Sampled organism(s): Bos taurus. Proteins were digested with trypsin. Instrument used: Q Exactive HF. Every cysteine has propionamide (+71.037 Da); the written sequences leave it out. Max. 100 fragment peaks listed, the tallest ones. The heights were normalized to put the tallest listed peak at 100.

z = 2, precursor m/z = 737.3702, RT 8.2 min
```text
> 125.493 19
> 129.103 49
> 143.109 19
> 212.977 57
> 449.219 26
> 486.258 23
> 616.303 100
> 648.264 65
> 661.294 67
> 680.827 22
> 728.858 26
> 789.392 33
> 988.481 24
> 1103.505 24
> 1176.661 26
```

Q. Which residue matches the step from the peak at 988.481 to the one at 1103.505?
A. Peak-to-peak difference 115.024; matches aspartate (D), residue mass 115.027.

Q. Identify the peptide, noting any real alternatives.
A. LEKDAQKPDCQK
Probability correct: 99%

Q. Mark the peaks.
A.
  449.219 y3
  661.294 y5
  789.392 y6
  988.481 y8
  1103.505 y9
  616.303 y10++
  680.827 y11++
  486.258 b4
  129.103 y1-H2O
  728.858 precursor-NH3++